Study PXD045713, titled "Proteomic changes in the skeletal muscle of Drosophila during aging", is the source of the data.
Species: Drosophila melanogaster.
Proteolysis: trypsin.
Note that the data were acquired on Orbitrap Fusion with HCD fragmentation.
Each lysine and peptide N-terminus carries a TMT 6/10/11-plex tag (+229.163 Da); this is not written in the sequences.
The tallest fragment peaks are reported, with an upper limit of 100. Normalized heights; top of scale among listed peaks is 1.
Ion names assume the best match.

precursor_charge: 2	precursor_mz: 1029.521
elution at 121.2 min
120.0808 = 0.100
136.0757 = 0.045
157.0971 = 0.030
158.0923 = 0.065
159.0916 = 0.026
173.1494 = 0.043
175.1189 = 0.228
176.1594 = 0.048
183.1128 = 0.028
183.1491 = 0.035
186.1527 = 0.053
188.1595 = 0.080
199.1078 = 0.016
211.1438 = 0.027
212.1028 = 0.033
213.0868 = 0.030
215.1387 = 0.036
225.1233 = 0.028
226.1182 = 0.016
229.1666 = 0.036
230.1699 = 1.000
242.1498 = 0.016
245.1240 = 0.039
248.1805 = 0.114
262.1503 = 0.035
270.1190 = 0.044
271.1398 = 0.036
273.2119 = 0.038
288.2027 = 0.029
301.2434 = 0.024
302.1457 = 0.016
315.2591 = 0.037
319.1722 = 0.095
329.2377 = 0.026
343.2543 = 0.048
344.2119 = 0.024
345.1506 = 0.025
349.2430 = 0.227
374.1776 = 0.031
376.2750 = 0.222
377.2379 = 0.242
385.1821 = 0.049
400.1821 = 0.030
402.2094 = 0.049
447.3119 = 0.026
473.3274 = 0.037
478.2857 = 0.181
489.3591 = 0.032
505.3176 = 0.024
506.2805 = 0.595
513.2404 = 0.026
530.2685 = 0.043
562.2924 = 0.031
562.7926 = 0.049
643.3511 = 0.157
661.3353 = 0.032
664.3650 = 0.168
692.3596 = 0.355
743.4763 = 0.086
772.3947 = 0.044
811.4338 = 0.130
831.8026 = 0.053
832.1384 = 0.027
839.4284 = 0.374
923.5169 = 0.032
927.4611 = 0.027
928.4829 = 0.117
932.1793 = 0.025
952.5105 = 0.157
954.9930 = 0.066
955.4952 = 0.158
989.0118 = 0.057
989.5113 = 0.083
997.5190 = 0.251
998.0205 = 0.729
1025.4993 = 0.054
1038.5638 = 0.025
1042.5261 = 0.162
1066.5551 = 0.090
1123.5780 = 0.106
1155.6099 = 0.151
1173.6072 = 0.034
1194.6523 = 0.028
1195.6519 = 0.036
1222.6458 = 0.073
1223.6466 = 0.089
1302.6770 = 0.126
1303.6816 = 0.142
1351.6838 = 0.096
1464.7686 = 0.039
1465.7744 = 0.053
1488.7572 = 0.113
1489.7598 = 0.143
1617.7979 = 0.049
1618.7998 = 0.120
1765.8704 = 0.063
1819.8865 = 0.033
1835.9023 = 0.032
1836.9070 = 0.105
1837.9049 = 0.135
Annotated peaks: immonium F = 120.08, y1-NH3 = 158.09, immonium W = 159.09, y1 = 175.12, cleaved tag = 230.17, y2-NH3 = 245.12, y2 = 262.15, internal NGV = 271.14, y3-NH3 = 302.15, y3 = 319.17, a1 = 349.24, b1 = 377.24, internal NGVE = 400.18, y4-CH4SO = 402.21, a2 = 478.29, b2 = 506.28, y5-CH4SO = 530.27, y6-CH4SO = 643.35, a3 = 664.37, b3 = 692.36, y7-CH4SO = 772.39, a4 = 811.43, b4 = 839.43, y9-CH4SO = 928.48, b5 = 952.51, precursor-CH4SO^2+ = 997.52, a6 = 1038.56, y10-CH4SO = 1042.53, b6 = 1066.56, b7 = 1123.58, y11-CH4SO = 1155.61, a8 = 1194.65, a8 isotope = 1195.65, b8 = 1222.65, b8 isotope = 1223.65, y12-CH4SO = 1302.68, y12-CH4SO isotope = 1303.68, b9 = 1351.68, b10 = 1464.77, b10 isotope = 1465.77, y13-CH4SO = 1488.76, y13-CH4SO isotope = 1489.76, y14-CH4SO = 1617.80
Sequences that fit:
- FEWFINGVELQM[Oxidation]GSR (confident, 99%)
Mods: oxidation on M12
Calculated monoisotopic mass: 2057.0243 Da
Explained intensity: 64%
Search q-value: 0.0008
Neutral mass: 2057.027 Da
Order not fixed by the main ion series: Q11-M12